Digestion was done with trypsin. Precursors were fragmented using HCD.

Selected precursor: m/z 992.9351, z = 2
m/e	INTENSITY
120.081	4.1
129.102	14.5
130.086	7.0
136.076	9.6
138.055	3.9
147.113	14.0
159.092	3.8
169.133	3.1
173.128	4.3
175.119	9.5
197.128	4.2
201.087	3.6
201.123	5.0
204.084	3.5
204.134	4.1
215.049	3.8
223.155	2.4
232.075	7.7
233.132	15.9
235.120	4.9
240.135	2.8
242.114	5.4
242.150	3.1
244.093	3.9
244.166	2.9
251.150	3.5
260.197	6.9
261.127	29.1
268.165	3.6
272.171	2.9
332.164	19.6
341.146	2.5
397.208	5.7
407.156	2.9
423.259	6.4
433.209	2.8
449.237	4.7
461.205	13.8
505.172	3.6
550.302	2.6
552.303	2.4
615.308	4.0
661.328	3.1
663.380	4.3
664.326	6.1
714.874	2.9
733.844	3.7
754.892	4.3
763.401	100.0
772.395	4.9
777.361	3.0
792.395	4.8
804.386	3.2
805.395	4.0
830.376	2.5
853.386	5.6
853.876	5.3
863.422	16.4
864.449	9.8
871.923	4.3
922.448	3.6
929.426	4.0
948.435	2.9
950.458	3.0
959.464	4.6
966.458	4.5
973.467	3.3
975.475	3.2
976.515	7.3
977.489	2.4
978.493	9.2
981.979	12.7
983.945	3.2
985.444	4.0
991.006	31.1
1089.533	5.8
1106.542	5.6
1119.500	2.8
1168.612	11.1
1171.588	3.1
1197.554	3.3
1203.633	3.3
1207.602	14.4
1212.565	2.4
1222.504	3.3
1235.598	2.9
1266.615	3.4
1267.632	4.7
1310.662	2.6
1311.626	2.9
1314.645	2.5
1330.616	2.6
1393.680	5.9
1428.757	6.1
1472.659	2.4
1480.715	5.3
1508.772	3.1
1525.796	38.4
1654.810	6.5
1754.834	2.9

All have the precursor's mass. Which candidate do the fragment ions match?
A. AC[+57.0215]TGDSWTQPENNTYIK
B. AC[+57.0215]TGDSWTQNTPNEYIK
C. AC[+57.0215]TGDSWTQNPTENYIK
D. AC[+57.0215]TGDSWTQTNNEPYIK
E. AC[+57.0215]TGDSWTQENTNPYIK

B; AC[+57.0215]TGDSWTQNTPNEYIK.

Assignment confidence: secure
Assignments:
129.102,y1-H2O
130.086,y1-NH3
136.076,imm Y
147.113,y1
159.092,imm W
204.084,a2
232.075,b2
260.197,y2
341.146,int PNE
407.156,int NEY
423.259,y3
505.172,b5
552.303,y4
763.401,y6
864.449,y7
978.493,y8
983.945,precursor-H2O²⁺
1089.533,y9-NH3
1106.542,y9
1207.602,y10
1393.680,y11
1480.715,y12